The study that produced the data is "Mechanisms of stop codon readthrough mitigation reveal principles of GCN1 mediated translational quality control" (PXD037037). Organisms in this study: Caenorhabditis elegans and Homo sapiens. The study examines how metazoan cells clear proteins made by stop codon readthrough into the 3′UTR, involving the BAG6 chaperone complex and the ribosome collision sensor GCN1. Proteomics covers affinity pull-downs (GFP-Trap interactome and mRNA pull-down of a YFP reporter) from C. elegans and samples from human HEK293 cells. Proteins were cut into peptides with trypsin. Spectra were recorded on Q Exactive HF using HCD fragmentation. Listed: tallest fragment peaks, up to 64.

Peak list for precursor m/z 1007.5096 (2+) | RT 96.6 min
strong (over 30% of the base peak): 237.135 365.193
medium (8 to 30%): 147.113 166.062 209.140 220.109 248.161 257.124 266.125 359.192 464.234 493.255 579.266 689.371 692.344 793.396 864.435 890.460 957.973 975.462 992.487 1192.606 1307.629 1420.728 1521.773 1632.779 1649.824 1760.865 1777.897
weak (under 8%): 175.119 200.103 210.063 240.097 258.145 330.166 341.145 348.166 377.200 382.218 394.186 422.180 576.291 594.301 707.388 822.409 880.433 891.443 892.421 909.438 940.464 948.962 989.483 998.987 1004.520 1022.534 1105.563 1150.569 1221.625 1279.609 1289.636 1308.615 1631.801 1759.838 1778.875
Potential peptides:
  VHQQTIDSIQATLDSETK | 99%
Modified residues: none | Precursor error: +1.6 ppm | Matched intensity: 85% | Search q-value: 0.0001 | Protein match: Myosin-2 (myo-2, P12845) | Stretches of unproven order: none
Fragment annotation: y1 147.113; QA internal 200.103; a2 209.140; b2 237.135; y2 248.161; QQ internal 257.124; HQ internal 266.125; TID internal 330.166; b3-NH3 348.166; y3-H2O 359.192; b3 365.193; y3 377.200; HQQ internal 394.186; y4 464.234; b4 493.255; b5-H2O 576.291; y5 579.266; b5 594.301; b6-H2O 689.371; y6 692.344; b6 707.388; y7 793.396; b7 822.409; y8 864.435; y16-H2O^2 880.433; b8-H2O 891.443; b8-NH3 892.421; b8 909.438; y17-H2O^2 948.962; y17^2 957.973; y9-NH3 975.462; y9 992.487; parent-NH3^2 998.987; b9-H2O 1004.520; b9 1022.534; y10 1105.563; b10 1150.569; y11 1192.606; b11 1221.625; y12-H2O 1289.636; y12 1307.629; y13 1420.728; y14 1521.773; y15-H2O 1631.801; y15-NH3 1632.779; y15 1649.824; y16-H2O 1759.838; y16-NH3 1760.865; y16 1777.897